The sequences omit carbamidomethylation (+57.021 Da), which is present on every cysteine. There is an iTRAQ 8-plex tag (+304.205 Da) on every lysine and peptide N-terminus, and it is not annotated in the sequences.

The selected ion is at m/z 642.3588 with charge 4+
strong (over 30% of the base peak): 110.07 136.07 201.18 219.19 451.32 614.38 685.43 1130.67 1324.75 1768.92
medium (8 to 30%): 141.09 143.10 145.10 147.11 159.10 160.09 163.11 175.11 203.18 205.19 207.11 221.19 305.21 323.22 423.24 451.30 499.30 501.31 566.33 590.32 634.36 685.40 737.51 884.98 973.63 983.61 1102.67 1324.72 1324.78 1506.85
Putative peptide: KYTEHGISEDLAYK (prob. 99%)
PTMs: only the fixed ones
Chemical formula: C95[13C]21H184N27[15N]3O34
Mass error: -5.7 ppm
Intensity explained: 51%
Bond coverage: 9 of 13
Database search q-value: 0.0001
Species: Arachis hypogaea
Neutral mass: 2565.406 Da
Order not shown by the fragments: Y2-T3, I7-D10
Labelled peaks: 451.32 -> y1 | 614.38 -> y2 | 685.43 -> y3 | 737.51 -> b1 | 501.31 -> b3(2+) | 1130.67 -> b4 | 634.36 -> b5(2+) | 423.24 -> b5(3+) | 1324.75 -> b6 | 1768.92 -> b10 | 884.98 -> b10(2+) | 590.32 -> b10(3+) | 983.61 -> b3-H2O | 1506.85 -> b8-H2O | 973.63 -> a3 | 1102.67 -> a4 | 110.07 -> immonium H | 305.21 -> tag ion

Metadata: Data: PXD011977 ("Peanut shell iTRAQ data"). The biological material was derived from Arachis hypogaea. Sample details: run type: fraction series; material: shell; extract: high-pH reversed-phase peptide fraction; itraq channels: mixed treatment conditions. enzyme=trypsin. The peptides were measured on TripleTOF 5600.